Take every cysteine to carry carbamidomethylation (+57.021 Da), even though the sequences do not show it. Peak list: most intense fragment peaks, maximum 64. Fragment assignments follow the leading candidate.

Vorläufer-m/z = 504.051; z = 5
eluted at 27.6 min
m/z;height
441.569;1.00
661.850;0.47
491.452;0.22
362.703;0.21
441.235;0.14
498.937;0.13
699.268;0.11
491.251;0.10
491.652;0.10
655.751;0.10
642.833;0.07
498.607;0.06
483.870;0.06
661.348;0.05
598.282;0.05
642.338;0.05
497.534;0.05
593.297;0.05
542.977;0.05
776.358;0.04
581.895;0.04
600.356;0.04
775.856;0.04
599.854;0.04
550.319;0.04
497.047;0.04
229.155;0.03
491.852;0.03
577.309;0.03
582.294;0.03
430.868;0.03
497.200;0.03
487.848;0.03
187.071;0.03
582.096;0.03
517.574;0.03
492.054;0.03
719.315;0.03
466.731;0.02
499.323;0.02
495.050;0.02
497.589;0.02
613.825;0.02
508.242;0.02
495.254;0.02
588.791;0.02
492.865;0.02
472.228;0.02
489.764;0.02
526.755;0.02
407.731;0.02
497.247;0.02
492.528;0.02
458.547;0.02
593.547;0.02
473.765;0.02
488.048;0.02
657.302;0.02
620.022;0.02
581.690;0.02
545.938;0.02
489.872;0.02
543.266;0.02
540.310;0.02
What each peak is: 362.703 y7(2+) | 540.310 y10(2+) | 613.825 y11(2+) | 430.868 b10(3+) | 719.315 b11(2+) | 775.856 b12(2+) | 517.574 b12(3+) | 598.282 b14(3+) | 508.242 y5-17 | 491.251 p-64(5+) | 491.452 p-64(5+) M+1 | 491.652 p-64(5+) M+2 | 491.852 p-64(5+) M+3 | 776.358 b12(2+) M+1
Candidates:
1. RKEPNFKCDDM[+15.9949]IIEAKKGSSF [0.60]
Precursor neutral mass: 2515.219 Da

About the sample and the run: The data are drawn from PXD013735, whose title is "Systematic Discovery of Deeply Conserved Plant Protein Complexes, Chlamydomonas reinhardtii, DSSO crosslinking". The sample was taken from Chlamydomonas reinhardtii. Recorded for this sample: run type: fraction series; strain: UTEX 90; material: whole-cell native extract; treatment: DSSO crosslinking (0.5 mM, 1 hour); extract: size exclusion chromatography fraction of native extract; fraction: SEC fraction 15. Proteolysis was carried out with chymotrypsin. Recorded with CID fragmentation (instrument: Orbitrap Fusion Lumos).